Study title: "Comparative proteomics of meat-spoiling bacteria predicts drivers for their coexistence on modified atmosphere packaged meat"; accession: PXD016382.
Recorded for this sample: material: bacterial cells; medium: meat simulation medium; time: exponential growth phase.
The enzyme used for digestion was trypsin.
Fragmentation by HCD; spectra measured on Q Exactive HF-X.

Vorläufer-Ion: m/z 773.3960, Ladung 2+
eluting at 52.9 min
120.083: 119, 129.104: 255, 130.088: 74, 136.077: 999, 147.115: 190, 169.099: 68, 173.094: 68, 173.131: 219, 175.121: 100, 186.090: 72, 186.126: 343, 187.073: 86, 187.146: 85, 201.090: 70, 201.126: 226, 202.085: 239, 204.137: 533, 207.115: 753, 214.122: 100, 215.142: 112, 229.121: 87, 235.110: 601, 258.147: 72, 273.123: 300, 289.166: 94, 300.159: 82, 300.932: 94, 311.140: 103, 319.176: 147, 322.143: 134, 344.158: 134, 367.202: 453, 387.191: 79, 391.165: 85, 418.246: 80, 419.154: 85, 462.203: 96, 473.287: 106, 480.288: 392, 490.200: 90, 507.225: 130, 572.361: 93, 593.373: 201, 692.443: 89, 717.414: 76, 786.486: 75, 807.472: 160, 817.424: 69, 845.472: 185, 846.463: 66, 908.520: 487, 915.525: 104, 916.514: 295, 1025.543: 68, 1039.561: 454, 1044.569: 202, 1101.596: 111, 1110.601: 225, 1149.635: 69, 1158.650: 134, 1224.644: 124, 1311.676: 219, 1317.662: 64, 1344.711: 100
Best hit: YASNAMTDVILYGK
Chance of being right: 0.99
Modifications: none
Molecular formula: C69H108N16O22S
Monoisotopic mass: 1544.7545 Da
Measured neutral mass: 1544.777 Da
Residues whose order the peaks leave open: Y1-A2
Labelled peaks:
120.083: 119 "n/a", 129.104: 255 "y1-H2O+", 130.088: 74 "y1-NH3+", 136.077: 999 "imm Y", 147.115: 190 "y1+", 169.099: 68 "n/a", 173.094: 68 "n/a", 173.131: 219 "n/a", 175.121: 100 "n/a", 186.090: 72 "internal-NA", 186.126: 343 "y2-H2O+", 187.073: 86 "n/a", 187.146: 85 "n/a", 201.090: 70 "n/a", 201.126: 226 "n/a", 202.085: 239 "internal-SN", 204.137: 533 "y2+", 207.115: 753 "a2+", 214.122: 100 "n/a", 215.142: 112 "n/a", 229.121: 87 "n/a", 235.110: 601 "b2+", 258.147: 72 "n/a", 273.123: 300 "internal-ASN", 289.166: 94 "n/a", 300.159: 82 "n/a", 300.932: 94 "n/a", 311.140: 103 "n/a", 319.176: 147 "n/a", 322.143: 134 "b3+", 344.158: 134 "internal-ASNA", 367.202: 453 "y3+", 387.191: 79 "n/a", 391.165: 85 "n/a", 418.246: 80 "n/a", 419.154: 85 "n/a", 462.203: 96 "n/a", 473.287: 106 "n/a", 480.288: 392 "y4+", 490.200: 90 "b5-NH3+", 507.225: 130 "b5+", 572.361: 93 "n/a", 593.373: 201 "y5+", 692.443: 89 "y6+", 717.414: 76 "n/a", 786.486: 75 "n/a", 807.472: 160 "y7+", 817.424: 69 "n/a", 845.472: 185 "n/a", 846.463: 66 "n/a", 908.520: 487 "y8+", 915.525: 104 "n/a", 916.514: 295 "n/a", 1025.543: 68 "n/a", 1039.561: 454 "y9+", 1044.569: 202 "n/a", 1101.596: 111 "n/a", 1110.601: 225 "y10+", 1149.635: 69 "n/a", 1158.650: 134 "n/a", 1224.644: 124 "y11+", 1311.676: 219 "y12+", 1317.662: 64 "n/a", 1344.711: 100 "n/a"
Another precursor seems to contribute: SLGELEENVVAINR [z=2] - y1+ (175.121); b2+ (201.126); b3+ (258.147); y2+ (289.166); b4+ (387.191); y4+ (473.287); y5+ (572.361)